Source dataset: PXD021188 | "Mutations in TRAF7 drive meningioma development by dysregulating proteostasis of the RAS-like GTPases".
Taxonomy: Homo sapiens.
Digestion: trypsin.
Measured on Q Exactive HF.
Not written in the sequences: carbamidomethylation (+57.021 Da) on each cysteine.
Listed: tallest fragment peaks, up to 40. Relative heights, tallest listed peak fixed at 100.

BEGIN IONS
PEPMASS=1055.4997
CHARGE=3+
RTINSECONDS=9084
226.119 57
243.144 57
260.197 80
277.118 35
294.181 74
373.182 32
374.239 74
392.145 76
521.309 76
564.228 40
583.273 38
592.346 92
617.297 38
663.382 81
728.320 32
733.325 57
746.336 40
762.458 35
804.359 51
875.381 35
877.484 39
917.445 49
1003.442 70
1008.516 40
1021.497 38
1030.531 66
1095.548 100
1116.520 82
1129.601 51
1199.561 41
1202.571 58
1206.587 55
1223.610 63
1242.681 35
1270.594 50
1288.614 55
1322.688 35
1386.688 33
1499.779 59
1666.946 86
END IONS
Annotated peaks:
260.197 → y2 +KI
374.239 → y3 +N
521.309 → y4 +F
592.346 → y5 +A
663.382 → y6 +A
762.458 → y7 +V
877.484 → y8 +D
1008.516 → y9 +M
1095.548 → y10 +S
1223.610 → y11 +Q
1322.688 → y12 +V
617.297 → b6
746.336 → b7 +E
875.381 → b8 +E
1003.442 → b9 +Q
1116.520 → b10 +I
1288.614 → b12 +TA
1206.587 → y11-NH3
728.320 → b7-H2O
1199.561 → b11-H2O
1270.594 → b12-H2O
243.144 → int. NK
277.118 → int. FE
392.145 → int. FED
Likeliest peptide: VGTDMLEEQITAFEDYVQSMDVAAFNKI (almost certain)
Mods: none | Chemical formula: C139H214N32O48S2 | Monoisotopic mass: 3163.4730 Da | Precursor error: +1.4 ppm | Share of listed intensity explained: 63% | Bond coverage: 17 of 27 | Protein match: Elongation factor 1-beta (EEF1B2, P24534) | Position in protein: 198-225 | Order taken from the database: V1-L6, T11-A12, F13-Y16, K27-I28